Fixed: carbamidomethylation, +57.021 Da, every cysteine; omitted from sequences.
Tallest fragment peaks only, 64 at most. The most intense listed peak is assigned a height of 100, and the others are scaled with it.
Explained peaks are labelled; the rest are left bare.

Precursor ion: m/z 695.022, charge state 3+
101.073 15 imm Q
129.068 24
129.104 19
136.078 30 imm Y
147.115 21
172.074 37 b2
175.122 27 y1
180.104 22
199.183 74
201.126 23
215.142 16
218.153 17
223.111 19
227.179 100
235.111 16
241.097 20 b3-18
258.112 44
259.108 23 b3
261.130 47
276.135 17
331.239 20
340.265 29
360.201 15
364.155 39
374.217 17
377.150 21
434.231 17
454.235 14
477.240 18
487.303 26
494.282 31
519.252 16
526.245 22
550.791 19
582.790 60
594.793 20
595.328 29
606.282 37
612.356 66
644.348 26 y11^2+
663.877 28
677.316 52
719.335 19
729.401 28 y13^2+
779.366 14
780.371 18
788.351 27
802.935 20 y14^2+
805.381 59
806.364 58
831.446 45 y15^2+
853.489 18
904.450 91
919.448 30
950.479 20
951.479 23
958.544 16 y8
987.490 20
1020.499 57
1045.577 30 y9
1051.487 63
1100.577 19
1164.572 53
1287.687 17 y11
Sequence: GNSYGFAVNQSGNEELLKR - very high
Intensity explained: 17%
Cleavages seen: 9 of 18
Protein's organism: Brochothrix thermosphacta
Likely interfering peptide: ILLM(ox)VQAGDATDK, charge 2, m/z 695.88; its peaks: 147.115 (y1), 227.179 (b2), 340.265 (b3), 434.231 (y4), 487.303 (b4), 606.282 (y6), 677.316 (y7), 805.381 (y8), 904.450 (y9), 1051.487 (y10), 1164.572 (y11)

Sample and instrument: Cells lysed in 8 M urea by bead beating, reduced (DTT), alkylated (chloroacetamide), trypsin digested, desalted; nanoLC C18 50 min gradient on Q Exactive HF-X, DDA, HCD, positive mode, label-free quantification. Experimental condition: material: bacterial cells; medium: meat simulation medium; time: exponential growth phase. Proteins were subjected to digestion with trypsin. Setup: Q Exactive HF-X, HCD.